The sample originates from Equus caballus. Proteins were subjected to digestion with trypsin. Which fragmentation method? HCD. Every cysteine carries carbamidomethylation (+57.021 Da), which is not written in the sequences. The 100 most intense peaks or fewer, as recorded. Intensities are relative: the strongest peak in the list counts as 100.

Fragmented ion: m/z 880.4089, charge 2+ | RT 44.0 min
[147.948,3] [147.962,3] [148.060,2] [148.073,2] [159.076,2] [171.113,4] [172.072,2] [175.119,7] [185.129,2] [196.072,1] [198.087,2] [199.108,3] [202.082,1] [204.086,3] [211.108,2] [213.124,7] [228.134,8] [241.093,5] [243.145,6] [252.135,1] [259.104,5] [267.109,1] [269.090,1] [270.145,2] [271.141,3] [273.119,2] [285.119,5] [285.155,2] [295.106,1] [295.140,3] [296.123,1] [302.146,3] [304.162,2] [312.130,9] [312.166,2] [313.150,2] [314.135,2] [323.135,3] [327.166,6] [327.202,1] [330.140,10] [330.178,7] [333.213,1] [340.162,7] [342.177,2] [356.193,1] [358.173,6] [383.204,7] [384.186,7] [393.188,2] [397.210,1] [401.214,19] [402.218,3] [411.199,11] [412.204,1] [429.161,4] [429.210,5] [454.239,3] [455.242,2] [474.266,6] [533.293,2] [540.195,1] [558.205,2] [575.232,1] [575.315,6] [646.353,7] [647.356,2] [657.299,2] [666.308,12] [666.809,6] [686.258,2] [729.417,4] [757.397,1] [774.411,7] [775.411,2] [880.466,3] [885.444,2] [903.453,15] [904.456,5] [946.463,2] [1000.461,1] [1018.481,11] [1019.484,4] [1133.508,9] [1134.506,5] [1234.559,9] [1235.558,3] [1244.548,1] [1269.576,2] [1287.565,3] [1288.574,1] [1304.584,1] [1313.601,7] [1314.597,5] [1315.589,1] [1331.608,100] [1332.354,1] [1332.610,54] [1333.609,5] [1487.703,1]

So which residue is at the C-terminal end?
Arginine, symbol R.

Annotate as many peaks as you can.
175.119 = y1 | 304.162 = y2 | 474.266 = y4 | 575.315 = y5 | 646.353 = y6 | 774.411 = y7 | 903.453 = y8 | 1018.481 = y9 | 1133.508 = y10 | 1234.559 = y11 | 1331.608 = y12 | 666.308 = y12^2 | 1487.703 = y14 | 159.076 = b2 | 273.119 = b4 | 330.140 = b5 | 429.210 = b6 | 885.444 = y8-18 | 1000.461 = y9-18 | 1313.601 = y12-18 | 657.299 = y12-18^2 | 198.087 = b3-18 | 312.130 = b5-18 | 411.199 = b6-18 | 302.146 = a5 | 401.214 = a6 | 171.113 = internal GL | 172.072 = internal GGG | 199.108 = internal PT | 202.082 = internal SGG | 259.104 = internal SGGG | 271.141 = internal GGGV | 296.123 = internal PTD-18 | 314.135 = internal PTD | 358.173 = internal QATG | 429.161 = internal PTDD | 558.205 = internal PTDDE | 686.258 = internal PTDDEQ | 402.218 = a6 iso1 | 412.204 = b6-18 iso1 | 647.356 = y6 iso1 | 666.809 = y12^2 iso1 | 775.411 = y7 iso1 | 904.456 = y8 iso1 | 1019.484 = y9 iso1 | 1134.506 = y10 iso1 | 1235.558 = y11 iso1 | 1314.597 = y12-18 iso1 | 1332.610 = y12 iso1 | 1333.609 = y12 iso2

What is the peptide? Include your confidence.
ASGGGVPTDDEQATGLER
Est. probability: 99%
Close rivals: -

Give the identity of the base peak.
The ion observed at m/z 1331.608 is y12. It represents the last 12 residues (PTDDEQATGLER), charge 1+.

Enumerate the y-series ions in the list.
y1, y2, y4, y5, y6, y7, y8, y9, y10, y11, y12 and y14.